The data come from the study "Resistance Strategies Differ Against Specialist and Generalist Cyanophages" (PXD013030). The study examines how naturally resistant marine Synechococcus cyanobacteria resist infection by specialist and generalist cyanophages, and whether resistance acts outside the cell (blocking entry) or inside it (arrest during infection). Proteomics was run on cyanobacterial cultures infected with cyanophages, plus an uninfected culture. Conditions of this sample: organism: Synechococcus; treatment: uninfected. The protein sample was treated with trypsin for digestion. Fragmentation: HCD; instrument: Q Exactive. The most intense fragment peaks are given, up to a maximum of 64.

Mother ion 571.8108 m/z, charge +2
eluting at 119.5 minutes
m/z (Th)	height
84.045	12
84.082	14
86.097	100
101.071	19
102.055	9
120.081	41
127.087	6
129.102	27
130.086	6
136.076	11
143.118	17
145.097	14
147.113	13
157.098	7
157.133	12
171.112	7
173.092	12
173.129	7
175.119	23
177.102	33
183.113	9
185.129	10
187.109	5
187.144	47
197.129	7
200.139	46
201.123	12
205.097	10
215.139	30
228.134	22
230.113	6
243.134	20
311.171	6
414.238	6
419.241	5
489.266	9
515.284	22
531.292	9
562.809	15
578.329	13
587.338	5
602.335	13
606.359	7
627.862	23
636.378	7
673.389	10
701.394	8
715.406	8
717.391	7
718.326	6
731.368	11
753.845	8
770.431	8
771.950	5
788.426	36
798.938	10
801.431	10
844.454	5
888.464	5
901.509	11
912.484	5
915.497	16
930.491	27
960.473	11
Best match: QVALEAELGGR (prob. 0.99)
Formula: C48H83N15O17
Precursor mass error: -1.8 ppm
Explained intensity: 31%
Bonds covered: 6 of 10
Residues the ladder does not order: Q1-V2, E7-G10
Ions assigned: 84.05 -> imm. E-H2O; 86.10 -> imm. L/I; 101.07 -> a1; 102.06 -> imm. E; 175.12 -> y1; 200.14 -> a2; 228.13 -> b2; 531.29 -> y5; 562.81 -> p-H2O^2; 602.34 -> y6; 731.37 -> y7; 844.45 -> y8; 915.50 -> y9